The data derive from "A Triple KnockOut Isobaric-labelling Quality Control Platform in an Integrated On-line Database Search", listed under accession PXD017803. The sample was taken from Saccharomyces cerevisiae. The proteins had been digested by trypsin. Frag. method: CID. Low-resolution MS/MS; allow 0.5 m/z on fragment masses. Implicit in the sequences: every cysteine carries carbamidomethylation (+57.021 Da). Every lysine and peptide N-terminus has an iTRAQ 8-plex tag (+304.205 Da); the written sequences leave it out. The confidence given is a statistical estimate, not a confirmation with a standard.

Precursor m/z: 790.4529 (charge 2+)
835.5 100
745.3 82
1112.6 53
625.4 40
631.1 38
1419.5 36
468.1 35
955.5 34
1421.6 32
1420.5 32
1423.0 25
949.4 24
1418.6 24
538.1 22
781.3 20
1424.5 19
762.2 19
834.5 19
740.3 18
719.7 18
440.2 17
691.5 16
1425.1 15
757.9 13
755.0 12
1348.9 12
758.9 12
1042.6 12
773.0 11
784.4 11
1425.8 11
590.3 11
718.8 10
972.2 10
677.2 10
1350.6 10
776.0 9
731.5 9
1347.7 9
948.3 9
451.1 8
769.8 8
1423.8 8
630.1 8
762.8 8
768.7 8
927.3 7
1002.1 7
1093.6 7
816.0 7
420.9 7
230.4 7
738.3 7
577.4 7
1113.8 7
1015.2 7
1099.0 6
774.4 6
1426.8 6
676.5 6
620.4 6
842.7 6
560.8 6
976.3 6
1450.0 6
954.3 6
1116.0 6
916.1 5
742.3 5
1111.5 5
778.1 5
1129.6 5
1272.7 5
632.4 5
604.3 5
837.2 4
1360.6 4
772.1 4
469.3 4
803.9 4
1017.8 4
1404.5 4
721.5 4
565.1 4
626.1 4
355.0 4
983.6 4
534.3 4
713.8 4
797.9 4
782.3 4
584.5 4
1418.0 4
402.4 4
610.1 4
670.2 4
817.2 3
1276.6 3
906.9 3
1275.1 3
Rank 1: YYNPISSK
Certainty: confident
Could also be: none found
Mods: only the fixed ones
Formula: C59[13C]14H114N16[15N]2O20
Intensity explained: 42%
Measured neutral mass: 1578.891 Da
Order taken from the database: none
Identified fragments: 451.1 -> y1+ | 538.1 -> y2+ | 625.4 -> y3+ | 738.3 -> y4+ | 835.5 -> y5+ | 949.4 -> y6+ | 1112.6 -> y7+ | 468.1 -> b1+ | 631.1 -> b2+ | 745.3 -> b3+ | 955.5 -> b5+ | 1042.6 -> b6+ | 1129.6 -> b7+ | 1111.5 -> b7-H2O+ | 440.2 -> a1+ | 781.3 -> prec-H2O++ | 469.3 -> b1+ isotope | 1113.8 -> y7+ isotope